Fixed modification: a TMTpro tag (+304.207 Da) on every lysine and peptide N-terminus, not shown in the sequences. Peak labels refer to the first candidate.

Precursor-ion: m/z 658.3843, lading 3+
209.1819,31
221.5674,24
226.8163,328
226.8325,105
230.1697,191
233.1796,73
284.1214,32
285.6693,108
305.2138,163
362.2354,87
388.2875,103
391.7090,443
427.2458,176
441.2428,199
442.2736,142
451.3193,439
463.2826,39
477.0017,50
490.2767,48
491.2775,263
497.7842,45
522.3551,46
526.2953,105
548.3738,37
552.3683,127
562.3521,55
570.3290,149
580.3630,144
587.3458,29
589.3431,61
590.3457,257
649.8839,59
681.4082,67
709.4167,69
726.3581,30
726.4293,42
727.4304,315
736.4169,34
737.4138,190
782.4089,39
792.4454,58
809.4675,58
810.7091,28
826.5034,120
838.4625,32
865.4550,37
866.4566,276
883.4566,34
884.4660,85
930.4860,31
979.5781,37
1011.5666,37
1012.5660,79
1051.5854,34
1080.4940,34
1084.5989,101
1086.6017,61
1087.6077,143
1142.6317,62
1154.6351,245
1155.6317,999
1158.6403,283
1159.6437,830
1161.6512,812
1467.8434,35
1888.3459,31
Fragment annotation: 451.3193 = y1; 552.3683 = y2; 681.4082 = y3; 809.4675 = y4; 979.5781 = y6; 442.2736 = b1; 570.3290 = b2; 285.6693 = b2++; 782.4089 = b4; 391.7090 = b4++; 441.2428 = b5++; 497.7842 = b6++; 1051.5854 = b7; 526.2953 = b7++; 792.4454 = y4-NH3; 305.2138 = whole tag
Top hit: HQPDVIGLQETK [almost certain, 99%]
Modified residues: only the fixed ones
Precursor error: +3.6 ppm
Share of listed intensity explained: 23%
Precursor neutral mass: 1972.131 Da
Order not shown by the fragments: P3-D4

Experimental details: Protease used: trypsin. Acquisition instrument: Orbitrap Fusion Lumos.